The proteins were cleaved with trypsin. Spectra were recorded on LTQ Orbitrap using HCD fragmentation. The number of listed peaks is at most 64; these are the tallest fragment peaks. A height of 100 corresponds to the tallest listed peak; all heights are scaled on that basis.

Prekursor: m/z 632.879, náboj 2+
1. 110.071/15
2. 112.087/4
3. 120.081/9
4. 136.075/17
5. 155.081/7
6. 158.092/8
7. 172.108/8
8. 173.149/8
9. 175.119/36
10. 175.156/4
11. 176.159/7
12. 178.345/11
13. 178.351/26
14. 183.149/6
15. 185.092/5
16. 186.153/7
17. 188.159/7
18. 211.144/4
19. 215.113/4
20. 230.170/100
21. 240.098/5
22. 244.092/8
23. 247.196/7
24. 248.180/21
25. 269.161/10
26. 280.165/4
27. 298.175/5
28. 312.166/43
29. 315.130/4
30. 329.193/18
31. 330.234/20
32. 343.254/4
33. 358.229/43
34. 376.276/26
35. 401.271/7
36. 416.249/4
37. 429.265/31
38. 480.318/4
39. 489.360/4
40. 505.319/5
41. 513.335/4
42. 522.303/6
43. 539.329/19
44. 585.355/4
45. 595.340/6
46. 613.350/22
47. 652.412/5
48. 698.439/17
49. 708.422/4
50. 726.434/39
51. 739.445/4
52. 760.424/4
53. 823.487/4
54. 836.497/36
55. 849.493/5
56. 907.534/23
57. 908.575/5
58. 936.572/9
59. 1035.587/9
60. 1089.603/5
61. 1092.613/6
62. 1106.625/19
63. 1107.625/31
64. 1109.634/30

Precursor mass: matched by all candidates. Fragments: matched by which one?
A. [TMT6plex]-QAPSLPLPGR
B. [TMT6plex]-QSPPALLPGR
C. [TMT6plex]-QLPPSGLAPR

Chosen: A ([TMT6plex]-QAPSLPLPGR).

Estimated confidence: 99%
Labelled peaks:
imm. R-NH3	112.087
int(PG)	155.081
y1-NH3	158.092
y1	175.119
int(LP-CO)	183.149
int(PS)	185.092
int(LP)	211.144
y2-NH3	215.113
intact tag	230.170
int(PSL-H2O)	280.165
int(PSL)	298.175
y3-NH3	312.166
y3	329.193
a1	330.234
b1	358.229
a2	401.271
b2	429.265
y5-NH3	522.303
y5	539.329
a4	585.355
b4-H2O	595.340
b4	613.350
y6	652.412
a5	698.439
b5-H2O	708.422
b5	726.434
y7	739.445
b6	823.487
y8	836.497
y9	907.534
a7	908.575
b7	936.572